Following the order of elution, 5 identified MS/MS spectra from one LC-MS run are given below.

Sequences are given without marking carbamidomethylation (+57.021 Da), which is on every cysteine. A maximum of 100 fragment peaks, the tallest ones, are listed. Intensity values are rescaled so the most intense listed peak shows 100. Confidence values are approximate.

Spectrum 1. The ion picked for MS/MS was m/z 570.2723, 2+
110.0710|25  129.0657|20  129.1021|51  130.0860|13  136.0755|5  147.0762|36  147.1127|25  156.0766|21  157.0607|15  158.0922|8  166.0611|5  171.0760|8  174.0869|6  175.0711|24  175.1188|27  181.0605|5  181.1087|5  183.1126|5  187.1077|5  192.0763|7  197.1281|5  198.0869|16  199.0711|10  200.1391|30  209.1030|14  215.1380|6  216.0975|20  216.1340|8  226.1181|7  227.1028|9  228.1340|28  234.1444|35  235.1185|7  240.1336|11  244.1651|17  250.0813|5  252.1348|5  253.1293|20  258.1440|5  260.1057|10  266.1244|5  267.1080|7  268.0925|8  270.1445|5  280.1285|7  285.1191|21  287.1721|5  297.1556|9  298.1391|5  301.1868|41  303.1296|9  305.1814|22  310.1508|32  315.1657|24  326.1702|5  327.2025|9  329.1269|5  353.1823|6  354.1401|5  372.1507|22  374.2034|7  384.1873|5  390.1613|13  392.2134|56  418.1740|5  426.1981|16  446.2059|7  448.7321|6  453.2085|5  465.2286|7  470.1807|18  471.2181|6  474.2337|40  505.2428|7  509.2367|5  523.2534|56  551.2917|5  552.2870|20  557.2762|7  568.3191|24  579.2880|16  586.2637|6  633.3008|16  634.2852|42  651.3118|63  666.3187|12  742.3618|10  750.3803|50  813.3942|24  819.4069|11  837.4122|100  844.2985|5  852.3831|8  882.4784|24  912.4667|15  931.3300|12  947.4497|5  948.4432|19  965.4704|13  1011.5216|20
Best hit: SSQSVQMSASK 99%
From protein: Titin (TTN, Q8WZ42)
Protein positions: 34176-34186
Fragment ions: 837.4122 [y8], 651.3118 [y6], 523.2534 [y5], 392.2134 [y4], 129.1021 [y1-H2O], 750.3803 [y7], 634.2852 [y6-NH3], 474.2337 [y9-H2O^2], 147.0762 [a2], 234.1444 [y2], 200.1391 [internal VQ-CO], 228.1340 [internal VQ], 147.1127 [y1], 175.0711 [b2], 315.1657 [internal QSV], 305.1814 [y3], 372.1507 [b4-H2O], 285.1191 [b3-H2O], 216.0975 [internal SQ], 948.4432 [y9-NH3], 198.0869 [internal SQ-H2O], 633.3008 [y6-H2O], 157.0607 [b2-H2O], 390.1613 [b4], 130.0860 [y1-NH3], 965.4704 [y9], 819.4069 [y8-H2O], 260.1057 [internal QM], 297.1556 [internal QSV-H2O], 303.1296 [b3], 216.1340 [y2-H2O], 446.2059 [internal SVQM], 505.2428 [y5-H2O], 374.2034 [y4-H2O], 471.2181 [b5-H2O], 418.1740 [internal QMSA], 187.1077 [internal SV], 287.1721 [y3-H2O]

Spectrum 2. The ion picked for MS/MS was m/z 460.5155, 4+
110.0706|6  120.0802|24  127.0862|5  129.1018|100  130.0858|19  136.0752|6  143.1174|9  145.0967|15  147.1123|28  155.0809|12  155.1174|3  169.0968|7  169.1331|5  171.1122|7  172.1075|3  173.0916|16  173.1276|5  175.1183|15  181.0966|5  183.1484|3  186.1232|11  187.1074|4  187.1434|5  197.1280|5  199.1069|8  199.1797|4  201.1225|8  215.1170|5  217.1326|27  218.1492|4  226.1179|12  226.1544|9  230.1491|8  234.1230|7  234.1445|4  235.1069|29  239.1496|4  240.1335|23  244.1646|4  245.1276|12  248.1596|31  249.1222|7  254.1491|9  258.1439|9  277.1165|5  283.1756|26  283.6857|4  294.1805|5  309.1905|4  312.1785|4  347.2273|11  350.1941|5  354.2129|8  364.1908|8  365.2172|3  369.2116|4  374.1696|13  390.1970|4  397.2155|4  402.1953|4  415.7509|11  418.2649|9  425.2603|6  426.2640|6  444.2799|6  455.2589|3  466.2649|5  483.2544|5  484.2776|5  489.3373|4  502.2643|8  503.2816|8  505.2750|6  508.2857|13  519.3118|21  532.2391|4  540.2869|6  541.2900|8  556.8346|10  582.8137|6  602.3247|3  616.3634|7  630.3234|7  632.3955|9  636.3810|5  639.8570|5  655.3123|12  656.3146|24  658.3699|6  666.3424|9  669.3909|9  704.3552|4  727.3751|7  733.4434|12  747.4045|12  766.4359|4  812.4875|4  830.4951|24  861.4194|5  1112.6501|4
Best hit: PFEKPGAPGKPTITAVTK 99%
From protein: Titin (TTN, Q8WZ42)
Protein positions: 31748-31765
Fragment ions: 129.1018 [y1-H2O], 248.1596 [y2], 147.1123 [y1], 217.1326 [a2], 283.1756 [internal KPG], 830.4951 [y8], 120.0802 [F immonium], 519.3118 [y5], 130.0858 [y1-NH3], 374.1696 [b3], 508.2857 [internal PGAPGK], 226.1179 [internal PGA], 245.1276 [b2], 733.4434 [y7], 347.2273 [y3], 415.7509 [y8^2], 556.8346 [y11^2], 632.3955 [y6], 418.2649 [y4], 669.3909 [y14^2], 364.1908 [b7^2], 230.1491 [y2-H2O], 201.1225 [y4-NH3^2], 502.2643 [b4], 354.2129 [internal KPGA], 727.3751 [b7], 505.2750 [b10^2], 484.2776 [internal PTITA], 812.4875 [y8-H2O]

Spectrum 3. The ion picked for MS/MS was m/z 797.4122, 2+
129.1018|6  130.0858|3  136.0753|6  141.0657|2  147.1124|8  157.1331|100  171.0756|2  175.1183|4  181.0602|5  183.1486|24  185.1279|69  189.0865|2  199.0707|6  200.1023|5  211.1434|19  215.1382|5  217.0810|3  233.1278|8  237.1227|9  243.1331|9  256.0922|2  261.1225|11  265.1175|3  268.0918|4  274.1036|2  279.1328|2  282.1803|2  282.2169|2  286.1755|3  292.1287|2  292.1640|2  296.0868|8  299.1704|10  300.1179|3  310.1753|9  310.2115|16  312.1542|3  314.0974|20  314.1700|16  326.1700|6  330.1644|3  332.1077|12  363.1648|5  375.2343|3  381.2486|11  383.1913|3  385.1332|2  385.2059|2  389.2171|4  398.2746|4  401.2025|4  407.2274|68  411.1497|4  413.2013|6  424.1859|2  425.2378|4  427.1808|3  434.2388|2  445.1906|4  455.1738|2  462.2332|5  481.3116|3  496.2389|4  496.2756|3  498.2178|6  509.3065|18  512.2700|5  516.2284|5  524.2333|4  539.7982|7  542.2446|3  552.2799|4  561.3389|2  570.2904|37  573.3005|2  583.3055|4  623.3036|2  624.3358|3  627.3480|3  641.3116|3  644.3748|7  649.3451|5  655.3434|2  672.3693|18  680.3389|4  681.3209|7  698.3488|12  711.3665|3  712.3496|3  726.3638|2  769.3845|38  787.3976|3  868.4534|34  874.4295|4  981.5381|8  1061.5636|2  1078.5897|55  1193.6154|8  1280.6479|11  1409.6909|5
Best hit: ALESDPIVAQYPYK 99%
From protein: Titin (TTN, Q8WZ42)
Protein positions: 24335-24348
Fragment ions: 157.1331 [a2], 185.1279 [b2], 407.2274 [y3], 1078.5897 [y9], 769.3845 [y6], 570.2904 [y4], 868.4534 [y7], 183.1486 [internal PI-CO], 314.0974 [internal ESD-H2O], 211.1434 [internal PI], 509.3065 [internal PIVAQ], 672.3693 [internal PIVAQY], 310.2115 [internal PIV], 314.1700 [b3], 332.1077 [internal ESD], 698.3488 [y5], 261.1225 [internal YP], 1280.6479 [y11], 381.2486 [internal PIVA], 299.1704 [internal VAQ], 310.1753 [y2], 243.1331 [internal LE], 981.5381 [y8], 1193.6154 [y10], 233.1278 [internal YP-CO], 147.1124 [y1], 681.3209 [y5-NH3], 539.7982 [y9^2], 129.1018 [y1-H2O], 498.2178 [b5-H2O], 136.0753 [Y immonium], 326.1700 [internal DPI], 199.0707 [internal ES-H2O], 413.2013 [internal SDPI], 200.1023 [internal AQ], 215.1382 [internal LE-CO], 516.2284 [b5], 1409.6909 [y12], 363.1648 [internal AQY], 462.2332 [internal VAQY], 425.2378 [internal DPIV], 389.2171 [y3-H2O], 552.2799 [y4-H2O], 445.1906 [internal LESD], 401.2025 [b4], 217.0810 [internal ES], 300.1179 [internal SDP], 383.1913 [b4-H2O], 312.1542 [internal LES-H2O], 330.1644 [internal LES], 130.0858 [y1-NH3], 286.1755 [a3], 726.3638 [b7], 424.1859 [internal YPY], 1061.5636 [y9-NH3], 292.1640 [y2-H2O], 292.1287 [internal QY], 189.0865 [internal ES-CO]

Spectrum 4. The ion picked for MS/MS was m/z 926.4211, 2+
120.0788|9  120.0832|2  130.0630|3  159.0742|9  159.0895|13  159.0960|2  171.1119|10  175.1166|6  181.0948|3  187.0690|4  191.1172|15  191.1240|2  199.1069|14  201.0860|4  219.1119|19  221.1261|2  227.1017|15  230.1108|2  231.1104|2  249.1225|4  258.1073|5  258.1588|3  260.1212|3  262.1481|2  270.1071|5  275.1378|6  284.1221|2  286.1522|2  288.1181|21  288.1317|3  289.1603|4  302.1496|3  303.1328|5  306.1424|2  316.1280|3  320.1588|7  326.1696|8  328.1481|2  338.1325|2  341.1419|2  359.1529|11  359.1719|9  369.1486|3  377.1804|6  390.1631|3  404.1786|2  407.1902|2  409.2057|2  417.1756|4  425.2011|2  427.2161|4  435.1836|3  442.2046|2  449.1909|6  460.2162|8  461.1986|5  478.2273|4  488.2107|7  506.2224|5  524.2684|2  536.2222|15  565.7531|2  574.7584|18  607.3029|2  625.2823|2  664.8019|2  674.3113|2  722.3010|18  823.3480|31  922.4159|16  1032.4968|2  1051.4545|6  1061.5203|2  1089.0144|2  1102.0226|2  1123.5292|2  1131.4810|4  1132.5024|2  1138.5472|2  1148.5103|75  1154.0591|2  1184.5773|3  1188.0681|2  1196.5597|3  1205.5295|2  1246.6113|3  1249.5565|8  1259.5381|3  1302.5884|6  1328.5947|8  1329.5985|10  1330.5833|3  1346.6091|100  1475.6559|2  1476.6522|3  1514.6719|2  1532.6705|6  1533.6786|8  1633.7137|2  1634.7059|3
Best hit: AFTGEPTPEVTWSCGGR 99%
From protein: Titin (TTN, Q8WZ42)
Protein positions: 34278-34294
Fragment ions: 1346.6091 [y12], 1148.5103 [y10], 823.3480 [y7], 288.1181 [internal TGE], 219.1119 [b2], 574.7584 [y10^2], 722.3010 [y6], 922.4159 [y8], 191.1172 [a2], 536.2222 [y5], 227.1017 [internal EP], 199.1069 [internal PT], 159.0895 [W immonium], 1329.5985 [y12-H2O iso1], 171.1119 [internal PT-CO], 359.1719 [b4-H2O], 120.0788 [F immonium], 159.0742 [internal TG], 1249.5565 [y11], 1328.5947 [y12-H2O], 1533.6786 [y14 iso1], 326.1696 [internal PEV], 320.1588 [b3], 488.2107 [b5-H2O], 1532.6705 [y14], 449.1909 [y4], 175.1166 [y1], 377.1804 [b4], 1051.4545 [y9], 270.1071 [internal TGE-H2O], 506.2224 [b5], 187.0690 [internal GE], 478.2273 [a5], 1131.4810 [y10-NH3], 249.1225 [internal FT], 289.1603 [y3], 427.2161 [internal TPEV], 435.1836 [internal FTGE], 181.0948 [internal PT-H2O], 288.1317 [internal TW], 1634.7059 [y15 iso1], 302.1496 [b3-H2O], 1476.6522 [y13 iso1], 425.2011 [internal EPTP], 1633.7137 [y15], 625.2823 [y11^2], 231.1104 [internal FT-H2O], 284.1221 [internal GEP], 1475.6559 [y13], 306.1424 [internal FTG], 328.1481 [internal EPT], 565.7531 [y10-H2O^2], 1514.6719 [y14-H2O], 221.1261 [internal FT-CO], 524.2684 [internal PTPEV], 664.8019 [y12-H2O^2]

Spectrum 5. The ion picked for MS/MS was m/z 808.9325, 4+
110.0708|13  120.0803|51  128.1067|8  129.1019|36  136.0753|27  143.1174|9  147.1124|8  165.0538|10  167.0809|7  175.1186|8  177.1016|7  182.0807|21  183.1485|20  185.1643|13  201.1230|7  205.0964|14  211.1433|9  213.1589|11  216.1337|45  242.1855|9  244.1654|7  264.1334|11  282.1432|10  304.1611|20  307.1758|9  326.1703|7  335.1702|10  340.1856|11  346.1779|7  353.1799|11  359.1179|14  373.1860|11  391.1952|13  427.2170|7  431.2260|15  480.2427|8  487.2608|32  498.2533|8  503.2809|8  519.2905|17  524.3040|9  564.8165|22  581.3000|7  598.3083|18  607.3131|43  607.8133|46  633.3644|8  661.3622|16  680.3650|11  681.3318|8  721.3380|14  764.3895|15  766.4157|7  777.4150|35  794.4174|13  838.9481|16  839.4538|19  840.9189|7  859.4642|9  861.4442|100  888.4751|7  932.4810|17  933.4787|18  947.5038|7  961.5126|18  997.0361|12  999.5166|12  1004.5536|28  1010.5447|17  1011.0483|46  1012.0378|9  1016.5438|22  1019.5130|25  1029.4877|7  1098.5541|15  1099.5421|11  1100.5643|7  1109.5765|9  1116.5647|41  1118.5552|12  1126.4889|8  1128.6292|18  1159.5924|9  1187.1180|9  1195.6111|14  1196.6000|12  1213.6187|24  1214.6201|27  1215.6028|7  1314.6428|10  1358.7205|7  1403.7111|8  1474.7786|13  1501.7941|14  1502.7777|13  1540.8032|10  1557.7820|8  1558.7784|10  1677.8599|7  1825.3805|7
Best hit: FGVSKPLESAPIIAEHPFVPPSAPTRPEVY 90%
From protein: Titin (TTN, Q8WZ42)
Protein positions: 29748-29777
Fragment ions: 861.4442 [y7], 120.0803 [F immonium], 607.8133 [y11^2 iso1], 607.3131 [y11^2], 1116.5647 [y10], 136.0753 [Y immonium], 1214.6201 [y11 iso1], 1019.5130 [y9], 1213.6187 [y11], 1016.5438 [b10], 182.0807 [y1], 304.1611 [b3], 839.4538 [b16^2 iso1], 598.3083 [y11-H2O^2], 933.4787 [y8 iso1], 1010.5447 [b19^2], 932.4810 [y8], 519.2905 [b5], 661.3622 [internal PIIAEH], 838.9481 [b16^2], 431.2260 [y7^2], 1098.5541 [y10-H2O], 764.3895 [y6], 205.0964 [b2], 1195.6111 [y11-H2O], 391.1952 [b4], 110.0708 [H immonium], 1196.6000 [y11-NH3], 999.5166 [b10-NH3], 264.1334 [internal PPS-H2O], 1099.5421 [y10-NH3], 353.1799 [internal PPSA], 340.1856 [internal PLE], 373.1860 [b4-H2O], 282.1432 [internal PPS], 524.3040 [internal PIIAE], 498.2533 [internal PLESA], 581.3000 [internal PTRPE], 427.2170 [internal PLES], 177.1016 [a2], 326.1703 [internal PEV], 1100.5643 [y20-NH3^2]

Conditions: The material is from Homo sapiens. Experimental condition: clinical group: histologically normal; time: adult; material: heart; extract: SDS-PAGE gel protein fractionation; method: gel fractionation, LTQ Orbitrap Elite; fraction: 03. Fragmentation type: HCD.